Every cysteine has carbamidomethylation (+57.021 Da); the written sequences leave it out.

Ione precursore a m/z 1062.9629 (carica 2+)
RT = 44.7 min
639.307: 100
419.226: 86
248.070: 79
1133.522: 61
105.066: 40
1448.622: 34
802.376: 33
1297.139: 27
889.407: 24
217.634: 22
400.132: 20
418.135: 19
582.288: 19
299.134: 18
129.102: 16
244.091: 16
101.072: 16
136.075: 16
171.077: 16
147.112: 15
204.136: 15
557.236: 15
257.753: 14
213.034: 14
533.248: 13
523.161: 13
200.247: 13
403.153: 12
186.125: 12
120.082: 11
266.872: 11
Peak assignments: 101.072 = immonium Q, 120.082 = immonium F, 129.102 = y1-18, 136.075 = immonium Y, 147.112 = y1, 186.125 = y2-18, 204.136 = y2, 248.070 = b2, 418.135 = b4-18, 419.226 = y5, 582.288 = y6, 639.307 = y7, 802.376 = y8, 889.407 = y9, 1133.522 = y11, 1448.622 = y14
Proposed peptide: SCSTQLGEEPFSYGYGGTGK
Confidence in the match: 0.99
Close rivals: none
Modifications: only the fixed ones
Source protein: Heterogeneous nuclear ribonucleoprotein U-like protein 1 (Hnrnpul1, Q8VDM6)
Organism: Mus musculus
Order not fixed by the main ion series: S1-C2, S3-L6, G7-E9, P10-F11, G16-T18

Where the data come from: Organism: Mus musculus. Digest: trypsin. Instrument of acquisition: Q Exactive HF.